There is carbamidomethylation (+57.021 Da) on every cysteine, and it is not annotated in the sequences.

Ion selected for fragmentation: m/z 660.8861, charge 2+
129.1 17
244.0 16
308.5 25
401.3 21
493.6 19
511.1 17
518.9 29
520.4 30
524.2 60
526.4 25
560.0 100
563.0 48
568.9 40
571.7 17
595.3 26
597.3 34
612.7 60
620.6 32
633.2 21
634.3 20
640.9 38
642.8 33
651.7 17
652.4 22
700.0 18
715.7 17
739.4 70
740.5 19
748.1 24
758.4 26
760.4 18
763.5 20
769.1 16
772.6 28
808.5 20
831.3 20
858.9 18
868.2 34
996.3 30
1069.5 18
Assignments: y3 +PER at 401.3, y7 at 739.4, y9 +EK at 996.3, y5-17 at 526.4, b7-18 at 760.4, y7 M+1 at 740.5
Sequence: KPVEKPVAAPER (confidence 0.90)
Molecular formula: C59H101N17O17; Mass error: +1.1 ppm; Explained intensity: 16%; Backbone bonds with an ion: 3 of 11; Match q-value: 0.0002; Observed mass: 1319.758 Da; Order not shown by the fragments: K1-V3, E4-K5, P6-A9, P10-R12

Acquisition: Biological source: Arabidopsis thaliana. Anti-GFP immunoprecipitation of MAKR5-GFP, SDS-PAGE, in-gel trypsin digestion (5 lane slices for shotgun, or MAKR5 band for phospho analysis); nano-LC C18 on an Orbitrap Fusion, DDA top speed, HCD, ion-trap MS2. Recorded for this sample: treatment: CLE45 peptide; material: roots; dose: 20 nM; time: 3 h treatment; extract: anti-GFP immunoprecipitate, gel lane 15-250 kDa. Digestion protease: trypsin. The experiment used Orbitrap Fusion as its mass spectrometer. Fragment m/z values are accurate only to about 0.5.